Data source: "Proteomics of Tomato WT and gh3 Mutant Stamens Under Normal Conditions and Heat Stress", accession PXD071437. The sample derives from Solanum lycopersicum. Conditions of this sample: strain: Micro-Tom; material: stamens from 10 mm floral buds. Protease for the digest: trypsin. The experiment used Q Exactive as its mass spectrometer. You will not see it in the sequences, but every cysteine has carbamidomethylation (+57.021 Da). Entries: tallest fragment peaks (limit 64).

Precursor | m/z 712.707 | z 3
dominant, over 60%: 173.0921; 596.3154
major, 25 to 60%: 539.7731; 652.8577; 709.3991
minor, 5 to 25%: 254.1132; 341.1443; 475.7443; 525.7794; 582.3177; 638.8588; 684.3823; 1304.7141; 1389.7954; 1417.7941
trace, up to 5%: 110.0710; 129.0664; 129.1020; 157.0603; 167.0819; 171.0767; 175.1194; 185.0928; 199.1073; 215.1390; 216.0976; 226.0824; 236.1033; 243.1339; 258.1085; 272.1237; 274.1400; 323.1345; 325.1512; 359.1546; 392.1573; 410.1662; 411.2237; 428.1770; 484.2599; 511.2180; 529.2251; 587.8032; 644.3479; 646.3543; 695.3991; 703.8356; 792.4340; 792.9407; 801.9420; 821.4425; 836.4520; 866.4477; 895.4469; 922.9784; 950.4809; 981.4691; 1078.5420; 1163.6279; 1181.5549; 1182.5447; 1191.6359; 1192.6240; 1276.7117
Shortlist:
- RITNAQHEQIILPSSSSTPG - 90%
Chemical formula: C90H150N28O32 | From protein: Cupin type-1 domain-containing protein (LOC101260540, A0A3Q7H3C7) | Location: 433-452 | Species: Solanum lycopersicum | Termini: one end was not made by the enzyme
Fragment annotation: 173.09 y2, 274.14 y3, 684.38 b6, 821.44 b7, 411.22 b7^2+, 950.48 b8, 475.74 b8^2+, 1078.54 b9, 539.77 b9^2+, 596.32 b10^2+, 1304.71 b11, 652.86 b11^2+, 1417.79 b12, 709.40 b12^2+, 587.80 b10-NH3^2+, 644.35 b11-NH3^2+, 792.43 b14-H2O^2+, 836.45 b15-NH3^2+, 922.98 b17-H2O^2+, 1276.71 a11, 1389.80 a12, 167.08 internal PS-H2O, 185.09 internal PS, 199.11 internal TP, 215.14 internal IT, 216.10 internal TN, 254.11 internal PSS-H2O, 258.11 internal EQ, 272.12 internal PSS, 359.15 internal PSSS, 110.07 immonium H, 792.94 b14-H2O^2+ isotope